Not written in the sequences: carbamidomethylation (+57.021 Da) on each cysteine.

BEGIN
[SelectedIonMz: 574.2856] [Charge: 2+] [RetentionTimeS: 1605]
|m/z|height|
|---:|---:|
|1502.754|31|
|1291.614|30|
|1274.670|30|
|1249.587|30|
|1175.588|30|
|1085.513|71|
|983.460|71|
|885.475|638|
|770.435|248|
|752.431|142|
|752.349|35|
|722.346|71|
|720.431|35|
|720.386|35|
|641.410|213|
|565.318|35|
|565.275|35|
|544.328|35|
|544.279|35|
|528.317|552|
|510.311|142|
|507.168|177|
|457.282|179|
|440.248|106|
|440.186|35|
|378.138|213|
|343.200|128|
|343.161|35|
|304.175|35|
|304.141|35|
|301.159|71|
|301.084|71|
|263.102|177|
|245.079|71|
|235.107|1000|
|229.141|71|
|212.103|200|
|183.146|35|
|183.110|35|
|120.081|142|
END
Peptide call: DFDELAPNVK
Probability correct: 99%
Chemical formula: C51H78N12O18
Calculated mass: 1146.5557 Da
Precursor error: +0.8 ppm
Share of listed intensity explained: 76%
Neutral mass: 1146.557 Da
Ion assignments: [(120.081, "imm. F"), (212.103, "PN internal"), (235.107, "a(2)"), (245.079, "DE internal"), (263.102, "b(2)"), (343.200, "y(3)-NH3"), (440.248, "y(4)-NH3"), (457.282, "y(4)"), (507.168, "b(4)"), (528.317, "y(5)"), (565.275, "precursor-H2O++"), (641.410, "y(6)"), (752.431, "y(7)-H2O"), (770.435, "y(7)"), (885.475, "y(8)"), (983.460, "b(9)-H2O")]

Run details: The sample originates from Cicer arietinum. Cleavage enzyme: trypsin. The instrument in this experiment was TripleTOF 6600.